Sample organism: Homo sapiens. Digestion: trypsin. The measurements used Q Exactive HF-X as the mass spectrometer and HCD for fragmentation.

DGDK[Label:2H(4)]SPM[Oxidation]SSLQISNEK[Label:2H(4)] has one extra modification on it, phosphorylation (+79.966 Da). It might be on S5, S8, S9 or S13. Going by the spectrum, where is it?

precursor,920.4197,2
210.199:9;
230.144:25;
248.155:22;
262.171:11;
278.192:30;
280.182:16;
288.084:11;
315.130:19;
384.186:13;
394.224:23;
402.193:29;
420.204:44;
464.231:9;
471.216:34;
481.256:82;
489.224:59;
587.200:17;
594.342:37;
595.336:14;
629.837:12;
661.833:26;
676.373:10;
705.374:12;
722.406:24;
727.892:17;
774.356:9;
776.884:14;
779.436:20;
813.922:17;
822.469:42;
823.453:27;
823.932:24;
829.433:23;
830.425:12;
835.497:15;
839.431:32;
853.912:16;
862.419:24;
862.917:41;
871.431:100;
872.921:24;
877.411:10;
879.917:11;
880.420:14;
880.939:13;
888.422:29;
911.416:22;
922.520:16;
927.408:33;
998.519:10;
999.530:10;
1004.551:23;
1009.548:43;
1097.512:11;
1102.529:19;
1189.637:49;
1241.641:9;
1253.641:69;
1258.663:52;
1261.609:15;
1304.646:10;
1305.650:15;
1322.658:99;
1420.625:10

The modification is assigned to S5: DGDK[Label:2H(4)]S[Phospho]PM[Oxidation]SSLQISNEK[Label:2H(4)]. The ions b5 at 587.200, y9 at 1009.548 and y11 at 1253.641 fit S5 and not S8. Modification at S5 explains b5 at 587.200, y9 at 1009.548 and y11 at 1253.641; modification at S9 does not. With the modification on S5 there is a fit to y4 at 481.256, y9 at 1009.548 and y11 at 1253.641; with it on S13 there is not.

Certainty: firm, 99%
What each peak is: y2 280.182, y3 394.224, y4 481.256, y5 594.342, y6 722.406, y7 835.497, y8 922.520, y9 1009.548, y11 1253.641, y12 1420.625, y13(2+) 776.884, y15(2+) 862.917, b3 288.084, b4 420.204, b5 587.200, y2-H2O 262.171, y4-NH3 464.231, y6-NH3 705.374, y11-CH4SO 1189.637, y12-H3PO4 1322.658, y12-H3PO4(2+) 661.833, y13-H3PO4(2+) 727.892, y15-H3PO4(2+) 813.922, y15-H2O(2+) 853.912, b4-H2O 402.193, b5-H3PO4 489.224, b12-H3PO4 1261.609, p-H3PO4(2+) 871.431, p-CH4SO(2+) 888.422, p-H2O(2+) 911.416, int(DK[Label:2H(4)]) 248.155